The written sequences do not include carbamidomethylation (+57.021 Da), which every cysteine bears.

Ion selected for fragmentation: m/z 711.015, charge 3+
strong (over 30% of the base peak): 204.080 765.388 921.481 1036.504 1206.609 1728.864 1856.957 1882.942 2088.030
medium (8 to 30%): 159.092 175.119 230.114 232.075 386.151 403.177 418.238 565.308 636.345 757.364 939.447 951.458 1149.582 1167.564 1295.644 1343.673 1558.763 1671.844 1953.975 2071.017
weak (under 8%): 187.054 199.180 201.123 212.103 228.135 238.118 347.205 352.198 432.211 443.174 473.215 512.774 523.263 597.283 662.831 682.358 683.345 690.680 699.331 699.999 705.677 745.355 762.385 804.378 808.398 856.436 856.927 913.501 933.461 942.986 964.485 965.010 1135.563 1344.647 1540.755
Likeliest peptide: CAK[+43.0058]GINTHGLDGVEAFAATR
Confidence: 90%
PTMs: carbamylation on K3 | Chemical formula: C89H143N29O30S | Theoretical neutral mass: 2130.0276 Da | Backbone bonds with an ion: 15 of 19 | Observed mass: 2130.023 Da
Annotation:
175.119 y1
204.080 a2
228.135 internal IN
232.075 b2
347.205 y3
386.151 b3-NH3
403.177 b3
418.238 y4
443.174 b4-NH3
565.308 y5
636.345 y6
765.388 y7
921.481 y9
1036.504 y10
1149.582 y11
1206.609 y12
1343.673 y13
1540.755 y15-H2O
1558.763 y15
1671.844 y16
1728.864 y17
1882.942 y18-NH3
1953.975 y19-NH3

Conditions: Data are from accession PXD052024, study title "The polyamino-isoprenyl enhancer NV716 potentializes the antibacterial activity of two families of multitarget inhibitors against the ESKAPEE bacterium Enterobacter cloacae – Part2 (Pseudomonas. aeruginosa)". Organism of origin: Pseudomonas aeruginosa BWHPSA046. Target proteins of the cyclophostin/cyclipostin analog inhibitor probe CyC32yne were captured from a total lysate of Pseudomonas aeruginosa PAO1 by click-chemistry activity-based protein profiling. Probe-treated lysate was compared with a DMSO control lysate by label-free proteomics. Experimental condition: strain: PAO1; material: total cell lysate; extract: streptavidin enrichment of desthiobiotin-clicked proteins. Proteins were digested with trypsin. Data were collected on Q Exactive Plus. The peak lists were processed by MaxQuant, which moves fragments of known charge to their 1+ m/z.